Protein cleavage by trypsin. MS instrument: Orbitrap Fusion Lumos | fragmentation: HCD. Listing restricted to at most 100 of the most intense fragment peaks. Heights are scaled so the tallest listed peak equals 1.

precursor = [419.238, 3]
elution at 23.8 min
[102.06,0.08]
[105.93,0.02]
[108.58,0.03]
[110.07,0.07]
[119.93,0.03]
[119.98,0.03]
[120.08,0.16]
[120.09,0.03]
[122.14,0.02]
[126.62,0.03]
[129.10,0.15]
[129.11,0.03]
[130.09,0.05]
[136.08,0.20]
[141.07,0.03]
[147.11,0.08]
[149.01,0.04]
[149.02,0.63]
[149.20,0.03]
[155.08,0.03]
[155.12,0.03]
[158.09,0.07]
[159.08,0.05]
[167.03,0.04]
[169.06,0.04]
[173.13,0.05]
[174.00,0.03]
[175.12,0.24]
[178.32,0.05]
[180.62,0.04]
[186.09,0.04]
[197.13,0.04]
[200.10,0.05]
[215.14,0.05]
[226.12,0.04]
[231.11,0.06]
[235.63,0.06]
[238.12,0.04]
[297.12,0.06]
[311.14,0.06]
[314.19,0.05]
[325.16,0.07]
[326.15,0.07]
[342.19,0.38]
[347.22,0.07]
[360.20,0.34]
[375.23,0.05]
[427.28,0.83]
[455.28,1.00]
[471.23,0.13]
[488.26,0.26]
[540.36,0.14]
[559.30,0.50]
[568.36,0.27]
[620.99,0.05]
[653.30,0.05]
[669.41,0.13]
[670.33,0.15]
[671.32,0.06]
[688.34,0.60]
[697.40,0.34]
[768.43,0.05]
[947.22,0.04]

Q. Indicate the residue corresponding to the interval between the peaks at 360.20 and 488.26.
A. A residue mass of 128.06, that of glutamine (Q), matches the observed gap of 128.06.

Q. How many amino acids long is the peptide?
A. 11 residues long.

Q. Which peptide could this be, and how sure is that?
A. RANILEAQGQR [99%]

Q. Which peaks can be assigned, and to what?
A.
b(4): 455.28
a(4): 427.28
y(6): 688.34
y(5): 559.30
b(3): 342.19
b(6): 697.40
y(3): 360.20
b(5): 568.36
y(4): 488.26
y(1): 175.12
y(6)-H2O: 670.33
a(5): 540.36
y(4)-NH3: 471.23
a(6): 669.41
E immonium: 102.06
b(3)-NH3: 325.16
y(1)-NH3: 158.09
y(6)-NH3: 671.32
a(3): 314.19
b(7): 768.43
internal AQ: 200.10
internal AN: 186.09
a(1): 129.11

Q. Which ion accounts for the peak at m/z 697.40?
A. The m/z 697.40 peak is b(6), meaning the first 6 residues (RANILE), charge 1+.

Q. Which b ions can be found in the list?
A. b3, b4, b5, b6 and b7.